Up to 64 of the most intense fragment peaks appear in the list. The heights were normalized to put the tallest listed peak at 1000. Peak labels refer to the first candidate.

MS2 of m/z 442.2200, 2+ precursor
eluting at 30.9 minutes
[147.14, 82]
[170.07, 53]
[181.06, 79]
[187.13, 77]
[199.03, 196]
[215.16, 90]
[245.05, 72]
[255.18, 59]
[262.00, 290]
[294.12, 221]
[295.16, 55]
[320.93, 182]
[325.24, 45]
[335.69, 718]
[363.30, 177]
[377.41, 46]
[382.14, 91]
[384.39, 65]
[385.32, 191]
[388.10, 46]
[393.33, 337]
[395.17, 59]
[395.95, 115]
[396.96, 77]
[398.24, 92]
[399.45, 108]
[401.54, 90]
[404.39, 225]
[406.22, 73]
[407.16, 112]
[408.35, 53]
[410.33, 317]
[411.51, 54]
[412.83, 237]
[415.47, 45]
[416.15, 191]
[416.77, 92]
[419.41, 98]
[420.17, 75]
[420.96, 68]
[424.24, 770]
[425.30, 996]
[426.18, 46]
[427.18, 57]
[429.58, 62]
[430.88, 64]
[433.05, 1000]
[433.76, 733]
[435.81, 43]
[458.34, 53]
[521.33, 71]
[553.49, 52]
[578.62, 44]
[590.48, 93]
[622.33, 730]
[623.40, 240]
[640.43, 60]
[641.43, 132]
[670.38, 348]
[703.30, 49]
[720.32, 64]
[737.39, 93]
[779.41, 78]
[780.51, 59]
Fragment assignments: 147.14 [y1] | 245.05 [b2-NH3] | 262.00 [b2] | 294.12 [y2] | 363.30 [b3] | 385.32 [y6^2] | 407.16 [y3] | 433.05 [prec-H2O^2] | 521.33 [y4] | 622.33 [y5] | 623.40 [y5 isotope] | 720.32 [b6-NH3] | 737.39 [b6]
Hits:
1. NM(ox)TNIFK (prob. 0.99)
Modified residues: oxidation on M2; Chemical formula: C38H62N10O12S; Explained intensity: 30%; Backbone bonds with an ion: 6 of 6

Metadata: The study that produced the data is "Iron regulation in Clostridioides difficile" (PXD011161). Organism of origin: Clostridioides difficile 050-P50-2011. Conditions of this sample: material: cells (cytoplasmic proteome); genotype: wild type; treatment: high iron; dose: 15 µM iron; time: exponential growth phase; medium: Clostridium difficile minimal medium (CDMM). Digestion protease: trypsin. The mass spectrometer used was LTQ Orbitrap Elite, with CID as the fragmentation method. Expect fragment mass errors of up to 0.5 m/z.